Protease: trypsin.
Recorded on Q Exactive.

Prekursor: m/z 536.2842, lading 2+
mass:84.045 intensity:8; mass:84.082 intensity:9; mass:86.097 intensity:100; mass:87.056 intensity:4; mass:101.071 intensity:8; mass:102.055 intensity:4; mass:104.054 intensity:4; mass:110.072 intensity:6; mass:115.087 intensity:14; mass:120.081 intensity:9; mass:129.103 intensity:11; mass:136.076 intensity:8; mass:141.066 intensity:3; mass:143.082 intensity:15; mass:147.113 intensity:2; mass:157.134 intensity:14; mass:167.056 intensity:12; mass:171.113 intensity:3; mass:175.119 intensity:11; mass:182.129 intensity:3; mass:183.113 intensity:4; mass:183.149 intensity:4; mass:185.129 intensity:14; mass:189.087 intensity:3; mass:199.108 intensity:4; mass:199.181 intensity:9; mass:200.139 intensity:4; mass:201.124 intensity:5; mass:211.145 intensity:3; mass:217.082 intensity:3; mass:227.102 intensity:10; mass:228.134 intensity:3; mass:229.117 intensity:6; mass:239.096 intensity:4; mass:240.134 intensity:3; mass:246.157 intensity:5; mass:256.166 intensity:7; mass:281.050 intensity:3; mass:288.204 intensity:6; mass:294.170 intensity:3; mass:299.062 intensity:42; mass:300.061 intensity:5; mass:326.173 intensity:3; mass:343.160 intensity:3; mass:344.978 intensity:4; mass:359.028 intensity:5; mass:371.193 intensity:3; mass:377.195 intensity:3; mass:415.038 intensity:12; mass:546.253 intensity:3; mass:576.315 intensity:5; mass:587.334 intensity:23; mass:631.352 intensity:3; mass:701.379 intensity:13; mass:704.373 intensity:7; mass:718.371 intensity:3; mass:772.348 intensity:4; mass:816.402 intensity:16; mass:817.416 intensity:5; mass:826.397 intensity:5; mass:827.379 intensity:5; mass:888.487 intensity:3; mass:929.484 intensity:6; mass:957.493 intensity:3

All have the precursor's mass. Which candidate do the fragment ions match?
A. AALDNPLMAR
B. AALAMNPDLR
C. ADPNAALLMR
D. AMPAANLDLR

A
Matched ions (b and y): 11 for A, 6 for B, 1 for C and 2 for D.

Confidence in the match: high
Annotated peaks: {"y_1": 175.119, "y_2": 246.157, "y_3": 377.195, "y_5": 587.334, "y_5(2+)": 294.170, "y_6": 701.379, "y_7": 816.402, "y_8": 929.484, "b_2": 143.082, "b_3": 256.166, "b_4": 371.193, "a_2": 115.087, "int(AL-CO)": 157.134, "int(PL-CO)": 183.149, "int(AL)": 185.129, "int(LD-CO)": 201.124, "int(PL)": 211.145, "int(LD)": 229.117, "int(LDN)": 343.160, "immonium L/I": 86.097, "immonium N": 87.056, "immonium M": 104.054}